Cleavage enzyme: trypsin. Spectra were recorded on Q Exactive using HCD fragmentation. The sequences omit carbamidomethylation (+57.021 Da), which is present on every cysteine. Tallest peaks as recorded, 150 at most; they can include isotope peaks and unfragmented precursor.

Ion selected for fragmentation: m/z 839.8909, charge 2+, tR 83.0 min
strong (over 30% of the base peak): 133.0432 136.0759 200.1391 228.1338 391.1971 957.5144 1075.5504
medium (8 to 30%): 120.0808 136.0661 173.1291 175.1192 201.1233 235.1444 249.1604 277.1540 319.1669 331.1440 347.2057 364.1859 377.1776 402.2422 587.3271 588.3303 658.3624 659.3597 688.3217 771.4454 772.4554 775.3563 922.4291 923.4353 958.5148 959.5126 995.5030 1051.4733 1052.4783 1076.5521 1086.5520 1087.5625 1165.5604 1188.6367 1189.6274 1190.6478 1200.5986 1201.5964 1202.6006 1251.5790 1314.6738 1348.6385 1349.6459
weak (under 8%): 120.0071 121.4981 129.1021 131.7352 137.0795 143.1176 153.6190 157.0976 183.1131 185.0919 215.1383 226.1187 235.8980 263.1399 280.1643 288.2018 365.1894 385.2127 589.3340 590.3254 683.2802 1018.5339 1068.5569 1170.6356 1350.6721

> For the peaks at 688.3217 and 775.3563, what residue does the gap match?
Gap of 87.0346 observed, consistent with residue mass 87.0320 for serine (S).

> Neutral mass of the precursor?
1677.767 Da [(m/z − 1.00728) × 2].

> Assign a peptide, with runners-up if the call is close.
GLCPSIEFSPEDATR (0.99)

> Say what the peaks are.
120.08,Imm-F
133.04,Imm-C(cam)
143.12,a_2
175.12,y_1
331.14,b_3
347.21,y_3
688.32,y_6
775.36,y_7
922.43,y_8
923.44,y_8 13C
1051.47,y_9
1052.48,y_9 13C
1251.58,y_11
1348.64,y_12
1349.65,y_12 13C

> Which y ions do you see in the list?
y1, y3, y6, y7, y8, y9, y11 and y12.

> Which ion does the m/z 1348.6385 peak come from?
m/z: 1348.6385 | Ion: y_12 | Description: the last 12 residues (PSIEFSPEDATR), charge 1+

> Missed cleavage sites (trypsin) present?
No, none.